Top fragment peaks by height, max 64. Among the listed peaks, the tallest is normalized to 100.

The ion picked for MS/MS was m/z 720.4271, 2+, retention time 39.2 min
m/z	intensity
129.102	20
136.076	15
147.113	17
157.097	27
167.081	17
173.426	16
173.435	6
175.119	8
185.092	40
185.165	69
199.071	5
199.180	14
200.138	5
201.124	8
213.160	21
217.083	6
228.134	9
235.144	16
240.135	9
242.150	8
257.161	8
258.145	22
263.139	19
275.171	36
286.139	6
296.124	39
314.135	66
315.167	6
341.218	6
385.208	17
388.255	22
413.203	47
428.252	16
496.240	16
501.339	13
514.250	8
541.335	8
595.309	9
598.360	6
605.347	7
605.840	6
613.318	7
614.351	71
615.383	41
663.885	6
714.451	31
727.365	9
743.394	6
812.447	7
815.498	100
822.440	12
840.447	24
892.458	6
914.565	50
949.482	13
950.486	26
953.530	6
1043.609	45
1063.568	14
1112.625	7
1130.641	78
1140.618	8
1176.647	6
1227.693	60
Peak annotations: [(147.11, "y_1"), (275.17, "y_2"), (388.26, "y_3"), (501.34, "y_4"), (615.38, "y_5"), (714.45, "y_6"), (815.50, "y_7"), (914.57, "y_8"), (1043.61, "y_9"), (1130.64, "y_10"), (1227.69, "y_11"), (614.35, "y_11++"), (663.89, "y_12++"), (213.16, "b_2"), (129.10, "y_1-H2O"), (257.16, "y_2-H2O"), (258.15, "y_2-NH3"), (598.36, "y_5-NH3"), (1112.63, "y_10-H2O"), (605.35, "y_11-H2O++"), (605.84, "y_11-NH3++"), (185.17, "a_2"), (157.10, "PS-CO internal"), (167.08, "PS-H2O internal"), (185.09, "PS internal"), (199.07, "SE-H2O internal"), (200.14, "NL-CO internal"), (201.12, "VT internal"), (217.08, "SE internal"), (228.13, "NL internal"), (242.15, "IQ internal"), (296.12, "PSE-H2O internal"), (314.14, "PSE internal"), (315.17, "TVN internal"), (341.22, "NLI internal"), (413.20, "VPSE internal"), (428.25, "TVNL internal"), (514.25, "PSEVT internal"), (613.32, "PSEVTV internal")]
Potential peptides:
1. IVPSEVTVNLIQK, probability 0.99
Formula: C65H114N16O20 | Backbone bonds with an ion: 12 of 12 | Protein match: adenylate kinase (BVRB_3g055900, A0A0J8CVA6) | Location: 81-93 | Order taken from the database: none

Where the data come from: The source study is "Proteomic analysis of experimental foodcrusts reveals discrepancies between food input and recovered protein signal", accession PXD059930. Foodcrust extracted in 6 M GuHCl, reduced/alkylated (TCEP/CAA), SP3 bead clean-up, trypsin digestion, C18 ZipTip desalting; nanoLC C18 on Orbitrap Fusion, positive mode DDA top12, HCD. The proteins underwent trypsin digestion. Mass spectrometer: Orbitrap Fusion. Fragmentation method: HCD.